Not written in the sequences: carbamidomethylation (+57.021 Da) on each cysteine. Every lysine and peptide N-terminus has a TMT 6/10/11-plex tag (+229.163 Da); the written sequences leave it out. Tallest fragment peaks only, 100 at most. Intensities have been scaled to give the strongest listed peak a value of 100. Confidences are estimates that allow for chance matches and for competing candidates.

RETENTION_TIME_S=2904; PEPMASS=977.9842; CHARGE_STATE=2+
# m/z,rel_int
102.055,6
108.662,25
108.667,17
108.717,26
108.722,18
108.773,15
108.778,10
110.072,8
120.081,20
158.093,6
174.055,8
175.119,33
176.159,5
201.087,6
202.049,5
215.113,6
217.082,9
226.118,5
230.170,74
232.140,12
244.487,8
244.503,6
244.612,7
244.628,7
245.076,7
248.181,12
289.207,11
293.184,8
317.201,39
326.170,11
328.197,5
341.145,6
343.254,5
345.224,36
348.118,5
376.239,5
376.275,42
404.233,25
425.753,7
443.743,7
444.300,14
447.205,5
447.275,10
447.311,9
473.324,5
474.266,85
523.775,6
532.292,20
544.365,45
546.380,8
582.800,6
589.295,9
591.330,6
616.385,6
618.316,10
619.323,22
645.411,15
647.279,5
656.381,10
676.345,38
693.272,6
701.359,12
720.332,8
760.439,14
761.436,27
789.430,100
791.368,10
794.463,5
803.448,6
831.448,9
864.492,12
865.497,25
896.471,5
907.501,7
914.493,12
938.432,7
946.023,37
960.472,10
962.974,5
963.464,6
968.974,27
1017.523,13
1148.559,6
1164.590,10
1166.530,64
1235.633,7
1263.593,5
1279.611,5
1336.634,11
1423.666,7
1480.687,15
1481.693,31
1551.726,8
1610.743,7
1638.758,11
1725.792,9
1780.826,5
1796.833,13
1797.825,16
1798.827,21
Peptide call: SSAGSGLPMFAMDEIGR
Est. probability: 99%
Other possibilities: none
Calculated monoisotopic mass: 1953.9491 Da; Precursor error: +2.4 ppm; Explained intensity: 57%; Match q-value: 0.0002; Neutral mass: 1953.954 Da
Identified fragments:
* 175.12 = y1 +R
* 232.14 = y2 +G
* 345.22 = y3 +I
* 474.27 = y4 +E
* 589.30 = y5 +D
* 720.33 = y6 +M
* 791.37 = y7 +A
* 938.43 = y8 +F
* 1166.53 = y10 +PM
* 1279.61 = y11 +L
* 1336.63 = y12 +G
* 1423.67 = y13 +S
* 1480.69 = y14 +G
* 1551.73 = y15 +A
* 1638.76 = y16 +S
* 317.20 = b1 +S
* 404.23 = b2 +S
* 532.29 = b4 +AG
* 619.32 = b5 +S
* 676.35 = b6 +G
* 789.43 = b7 +L
* 1017.52 = b9 +PM
* 1164.59 = b10 +F
* 1235.63 = b11 +A
* 1481.69 = b13 +MD
* 1610.74 = b14 +E
* 1780.83 = b16 +IG
* 158.09 = y1-NH3
* 215.11 = y2-NH3
* 328.20 = y3-NH3
* 289.21 = a1
* 376.24 = a2
* 447.28 = a3
* 591.33 = a5
* 761.44 = a7
* 968.97 = precursor-H2O++
* 217.08 = DE-CO internal
* 245.08 = DE internal
* 447.21 = PMFA internal
* 693.27 = PMFAMD internal
* 102.06 = immonium E
* 120.08 = immonium F
* 230.17 = tag ion

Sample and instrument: The biological material was derived from Oceanidesulfovibrio marinus. Sample conditions: run type: fraction series; strain: CS1; material: cells. The digestion used trypsin. Acquisition details: instrument Q Exactive Plus, fragmentation HCD.